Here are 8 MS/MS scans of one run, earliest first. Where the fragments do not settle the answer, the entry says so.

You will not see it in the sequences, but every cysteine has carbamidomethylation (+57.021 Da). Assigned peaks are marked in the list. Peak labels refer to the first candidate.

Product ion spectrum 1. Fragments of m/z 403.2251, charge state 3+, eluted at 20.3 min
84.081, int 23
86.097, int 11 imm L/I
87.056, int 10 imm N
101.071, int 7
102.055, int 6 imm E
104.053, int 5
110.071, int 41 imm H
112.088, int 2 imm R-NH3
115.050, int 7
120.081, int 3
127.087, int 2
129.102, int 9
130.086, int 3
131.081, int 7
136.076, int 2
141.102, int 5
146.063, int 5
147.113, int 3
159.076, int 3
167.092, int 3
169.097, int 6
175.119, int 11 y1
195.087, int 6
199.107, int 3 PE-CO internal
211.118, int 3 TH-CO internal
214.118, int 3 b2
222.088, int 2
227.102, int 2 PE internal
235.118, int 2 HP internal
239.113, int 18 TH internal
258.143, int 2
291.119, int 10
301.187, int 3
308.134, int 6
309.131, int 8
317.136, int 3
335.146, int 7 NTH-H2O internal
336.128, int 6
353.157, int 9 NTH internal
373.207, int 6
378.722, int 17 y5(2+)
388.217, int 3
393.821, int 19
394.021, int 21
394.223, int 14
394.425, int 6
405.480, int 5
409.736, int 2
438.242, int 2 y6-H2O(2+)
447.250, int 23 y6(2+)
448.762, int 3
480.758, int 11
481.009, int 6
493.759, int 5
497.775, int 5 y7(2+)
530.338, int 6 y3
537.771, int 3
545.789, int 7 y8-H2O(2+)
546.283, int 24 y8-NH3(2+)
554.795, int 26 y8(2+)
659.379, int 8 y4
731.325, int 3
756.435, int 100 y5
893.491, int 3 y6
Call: VNTHPEK(gg)LR (90%)
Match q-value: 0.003
Peptide ends: one end was not made by the enzyme

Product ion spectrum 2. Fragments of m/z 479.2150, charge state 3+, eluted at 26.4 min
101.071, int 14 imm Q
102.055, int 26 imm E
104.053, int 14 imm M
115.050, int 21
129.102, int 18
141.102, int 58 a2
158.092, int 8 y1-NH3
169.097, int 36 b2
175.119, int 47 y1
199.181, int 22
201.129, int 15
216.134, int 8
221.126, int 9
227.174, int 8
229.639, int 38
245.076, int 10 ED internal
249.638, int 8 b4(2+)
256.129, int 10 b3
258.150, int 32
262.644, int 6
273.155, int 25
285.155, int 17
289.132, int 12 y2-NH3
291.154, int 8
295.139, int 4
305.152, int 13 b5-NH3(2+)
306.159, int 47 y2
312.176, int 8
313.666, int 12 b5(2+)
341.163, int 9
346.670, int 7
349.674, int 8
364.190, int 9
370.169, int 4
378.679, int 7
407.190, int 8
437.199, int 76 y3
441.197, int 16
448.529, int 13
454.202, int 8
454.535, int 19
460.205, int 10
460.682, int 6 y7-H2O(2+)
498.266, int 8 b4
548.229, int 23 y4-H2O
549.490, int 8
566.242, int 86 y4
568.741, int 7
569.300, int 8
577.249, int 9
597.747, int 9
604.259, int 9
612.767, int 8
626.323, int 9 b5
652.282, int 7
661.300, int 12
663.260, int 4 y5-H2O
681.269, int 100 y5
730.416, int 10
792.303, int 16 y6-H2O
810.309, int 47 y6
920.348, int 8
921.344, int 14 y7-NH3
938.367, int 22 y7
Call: PASK(gg)QEDEMMR (99%)
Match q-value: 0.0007

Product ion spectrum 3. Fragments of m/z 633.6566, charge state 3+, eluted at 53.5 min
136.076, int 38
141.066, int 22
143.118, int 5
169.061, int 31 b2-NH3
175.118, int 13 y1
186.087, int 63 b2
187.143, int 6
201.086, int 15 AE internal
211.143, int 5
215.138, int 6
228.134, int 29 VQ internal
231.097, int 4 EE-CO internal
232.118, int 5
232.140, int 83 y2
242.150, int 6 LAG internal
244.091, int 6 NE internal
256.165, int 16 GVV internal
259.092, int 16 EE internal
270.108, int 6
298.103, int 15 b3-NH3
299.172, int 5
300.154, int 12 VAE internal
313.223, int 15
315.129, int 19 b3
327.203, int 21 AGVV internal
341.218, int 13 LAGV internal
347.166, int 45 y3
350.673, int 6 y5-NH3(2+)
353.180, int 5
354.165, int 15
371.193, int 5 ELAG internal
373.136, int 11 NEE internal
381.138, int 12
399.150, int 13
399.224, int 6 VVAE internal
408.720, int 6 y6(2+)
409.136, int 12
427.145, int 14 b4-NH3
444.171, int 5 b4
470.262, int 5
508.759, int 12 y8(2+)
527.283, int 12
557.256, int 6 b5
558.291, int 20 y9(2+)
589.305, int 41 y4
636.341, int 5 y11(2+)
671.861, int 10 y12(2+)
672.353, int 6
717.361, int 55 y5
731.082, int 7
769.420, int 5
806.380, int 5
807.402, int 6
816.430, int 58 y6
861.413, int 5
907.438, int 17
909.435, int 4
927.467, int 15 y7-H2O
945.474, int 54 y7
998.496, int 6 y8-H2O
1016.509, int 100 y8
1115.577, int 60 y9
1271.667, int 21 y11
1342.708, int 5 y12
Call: ANEELAGVVAEVQK(gg)N(deam)GR (50%)

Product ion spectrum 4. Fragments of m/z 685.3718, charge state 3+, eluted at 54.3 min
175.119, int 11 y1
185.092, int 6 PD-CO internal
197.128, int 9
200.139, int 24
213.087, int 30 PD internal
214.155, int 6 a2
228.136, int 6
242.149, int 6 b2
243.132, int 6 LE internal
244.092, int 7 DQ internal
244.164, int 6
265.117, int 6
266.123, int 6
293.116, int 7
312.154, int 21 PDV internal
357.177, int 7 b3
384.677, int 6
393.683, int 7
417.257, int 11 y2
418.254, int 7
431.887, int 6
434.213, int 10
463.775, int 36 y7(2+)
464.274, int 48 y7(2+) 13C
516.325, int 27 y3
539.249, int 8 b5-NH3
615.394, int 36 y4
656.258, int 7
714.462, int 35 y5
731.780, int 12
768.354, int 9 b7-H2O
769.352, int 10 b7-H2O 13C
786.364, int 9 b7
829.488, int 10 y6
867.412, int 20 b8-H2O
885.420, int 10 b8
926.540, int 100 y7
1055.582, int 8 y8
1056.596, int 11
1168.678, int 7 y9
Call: QLDQAETVLEPDVVVK(gg)R with an M+1 precursor (99%)
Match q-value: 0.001

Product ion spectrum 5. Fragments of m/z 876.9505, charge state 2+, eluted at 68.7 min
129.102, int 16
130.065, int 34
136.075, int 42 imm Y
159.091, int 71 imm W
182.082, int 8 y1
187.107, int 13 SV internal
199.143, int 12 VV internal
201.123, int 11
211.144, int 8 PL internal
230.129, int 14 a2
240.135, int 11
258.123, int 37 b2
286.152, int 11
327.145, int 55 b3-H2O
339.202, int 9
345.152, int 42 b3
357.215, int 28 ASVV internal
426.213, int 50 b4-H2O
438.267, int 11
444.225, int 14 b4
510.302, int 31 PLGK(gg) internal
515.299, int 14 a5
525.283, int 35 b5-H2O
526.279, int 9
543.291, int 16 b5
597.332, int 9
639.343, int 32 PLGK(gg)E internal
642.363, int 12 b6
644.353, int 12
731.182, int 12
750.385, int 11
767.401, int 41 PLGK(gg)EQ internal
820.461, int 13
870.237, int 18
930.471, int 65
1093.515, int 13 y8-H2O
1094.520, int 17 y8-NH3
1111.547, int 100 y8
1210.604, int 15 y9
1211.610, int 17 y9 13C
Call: WASVVVPLGK(gg)EQYY (90%)
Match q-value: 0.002
Peptide ends: one end was not made by the enzyme

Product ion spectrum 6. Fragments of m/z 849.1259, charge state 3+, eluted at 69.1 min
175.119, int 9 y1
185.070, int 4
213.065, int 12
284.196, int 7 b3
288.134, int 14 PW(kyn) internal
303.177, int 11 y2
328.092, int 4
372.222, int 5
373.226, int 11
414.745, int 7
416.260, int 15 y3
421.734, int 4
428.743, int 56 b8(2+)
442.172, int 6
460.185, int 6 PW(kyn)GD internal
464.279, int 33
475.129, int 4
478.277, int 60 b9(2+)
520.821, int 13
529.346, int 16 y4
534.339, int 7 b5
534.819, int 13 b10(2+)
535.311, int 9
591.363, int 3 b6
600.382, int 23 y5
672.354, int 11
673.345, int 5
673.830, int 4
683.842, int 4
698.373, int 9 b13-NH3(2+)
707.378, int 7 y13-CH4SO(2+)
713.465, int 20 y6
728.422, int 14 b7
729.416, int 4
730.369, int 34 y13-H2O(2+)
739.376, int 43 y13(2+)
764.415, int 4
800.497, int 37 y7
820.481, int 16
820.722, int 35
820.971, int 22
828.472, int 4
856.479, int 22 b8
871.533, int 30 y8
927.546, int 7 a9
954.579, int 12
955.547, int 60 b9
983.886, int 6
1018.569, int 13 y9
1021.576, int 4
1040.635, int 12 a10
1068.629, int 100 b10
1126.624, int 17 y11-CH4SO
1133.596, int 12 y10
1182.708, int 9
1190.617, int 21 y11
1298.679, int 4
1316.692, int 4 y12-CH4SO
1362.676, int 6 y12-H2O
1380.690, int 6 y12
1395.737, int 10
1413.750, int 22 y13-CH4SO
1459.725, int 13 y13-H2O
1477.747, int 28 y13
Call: IGLIHGHQVIPW(kyn)GDM(ox)ASLALLQR (90%)
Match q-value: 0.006

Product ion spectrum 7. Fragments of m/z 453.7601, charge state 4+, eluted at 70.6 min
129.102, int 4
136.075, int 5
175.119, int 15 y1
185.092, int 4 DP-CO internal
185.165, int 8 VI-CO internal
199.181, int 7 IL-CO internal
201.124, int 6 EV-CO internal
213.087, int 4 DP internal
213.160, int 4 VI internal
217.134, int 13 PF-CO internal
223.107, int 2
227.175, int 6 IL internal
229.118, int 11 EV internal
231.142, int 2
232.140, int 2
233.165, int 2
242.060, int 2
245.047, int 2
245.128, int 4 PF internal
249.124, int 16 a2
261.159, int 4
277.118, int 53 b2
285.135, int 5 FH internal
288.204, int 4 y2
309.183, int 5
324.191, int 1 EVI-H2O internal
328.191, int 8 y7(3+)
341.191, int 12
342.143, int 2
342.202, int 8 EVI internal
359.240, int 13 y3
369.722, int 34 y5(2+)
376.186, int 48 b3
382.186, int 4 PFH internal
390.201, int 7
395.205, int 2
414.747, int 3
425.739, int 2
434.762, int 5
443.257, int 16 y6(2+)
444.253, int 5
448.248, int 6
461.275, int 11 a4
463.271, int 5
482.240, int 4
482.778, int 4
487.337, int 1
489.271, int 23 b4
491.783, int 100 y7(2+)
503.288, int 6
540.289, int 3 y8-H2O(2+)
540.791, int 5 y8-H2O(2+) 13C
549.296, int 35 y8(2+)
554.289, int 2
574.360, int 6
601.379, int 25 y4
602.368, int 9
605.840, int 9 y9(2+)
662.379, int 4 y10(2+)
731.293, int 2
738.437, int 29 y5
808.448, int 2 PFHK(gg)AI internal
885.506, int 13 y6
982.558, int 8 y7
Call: FEVILIDPFHK(gg)AIR (99%)
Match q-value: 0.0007
Peptide ends: one end was not made by the enzyme

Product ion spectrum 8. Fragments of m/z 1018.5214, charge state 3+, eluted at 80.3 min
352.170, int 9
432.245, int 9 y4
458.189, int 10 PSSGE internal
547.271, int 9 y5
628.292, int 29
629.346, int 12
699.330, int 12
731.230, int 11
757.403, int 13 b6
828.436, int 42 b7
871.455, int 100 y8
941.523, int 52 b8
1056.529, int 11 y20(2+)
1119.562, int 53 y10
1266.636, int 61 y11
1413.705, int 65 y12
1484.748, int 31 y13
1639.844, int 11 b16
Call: IAQK(gg)AMALPSSGEGLAFFTFPNIDSPTK with an M+1 precursor (90%)
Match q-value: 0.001

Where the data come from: The biological source of the sample is Mus musculus. Urea lysis, DTT reduction, iodoacetamide alkylation, trypsin digestion, C18 desalting, K-ε-GG antibody enrichment (PTMScan); nanoLC on 30 cm C18 column, Q Exactive Plus data-dependent top 10, positive mode. Conditions of this sample: material: macrophages; treatment: interleukin-4; extract: K-ε-GG ubiquitin remnant peptide enrichment. Cleavage enzyme: trypsin. Fragmentation = HCD.